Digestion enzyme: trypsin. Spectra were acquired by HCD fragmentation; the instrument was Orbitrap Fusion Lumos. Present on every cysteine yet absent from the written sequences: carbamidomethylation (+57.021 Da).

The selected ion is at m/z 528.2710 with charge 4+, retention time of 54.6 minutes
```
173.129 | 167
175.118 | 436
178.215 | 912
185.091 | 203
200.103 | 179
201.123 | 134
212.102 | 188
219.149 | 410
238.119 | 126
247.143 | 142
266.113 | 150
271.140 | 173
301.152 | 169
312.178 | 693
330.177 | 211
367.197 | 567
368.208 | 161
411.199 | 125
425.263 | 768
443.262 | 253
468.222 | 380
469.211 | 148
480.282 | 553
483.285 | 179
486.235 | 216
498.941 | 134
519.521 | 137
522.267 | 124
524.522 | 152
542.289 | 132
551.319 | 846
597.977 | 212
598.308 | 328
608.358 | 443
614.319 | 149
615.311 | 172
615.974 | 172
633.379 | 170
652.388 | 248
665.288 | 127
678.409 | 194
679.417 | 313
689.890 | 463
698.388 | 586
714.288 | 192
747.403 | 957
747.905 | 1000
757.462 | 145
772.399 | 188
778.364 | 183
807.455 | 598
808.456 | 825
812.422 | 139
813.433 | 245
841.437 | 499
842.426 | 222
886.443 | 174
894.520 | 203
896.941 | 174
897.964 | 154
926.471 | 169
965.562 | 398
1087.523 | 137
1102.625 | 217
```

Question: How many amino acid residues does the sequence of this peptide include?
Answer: The peptide is 17 residues long.

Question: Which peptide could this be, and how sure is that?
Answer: QTAQGMDYLHAK[+114.0429]NIIHR
Estimated probability: 99%

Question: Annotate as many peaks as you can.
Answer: 747.905: y11^2 M+1, 747.403: y11^2, 425.263: y3, 312.178: y2, 841.437: y13^2, 689.890: y10^2, 608.358: y9^2, 175.118: y1, 965.562: y7, 468.222: b5-H2O, 652.388: y5, 1102.625: y8, 486.235: b5, 894.520: y6, 714.288: b7-H2O, 212.102: b2-H2O, 778.364: b13-NH3^2, 483.285: y7^2, 896.941: y14-NH3^2, 301.152: b3, 368.208: y8^3, 469.211: b5-NH3, 542.289: y12^3, 411.199: b4-H2O

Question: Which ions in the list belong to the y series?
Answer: y1, y2, y3, y5, y6, y7, y8, y9, y10, y11, y12 and y13.

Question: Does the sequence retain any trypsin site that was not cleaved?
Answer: No.

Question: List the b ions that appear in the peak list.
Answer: b3 and b5.

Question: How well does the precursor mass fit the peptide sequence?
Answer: Theoretical m/z = 528.2707, thus error = +0.5 ppm.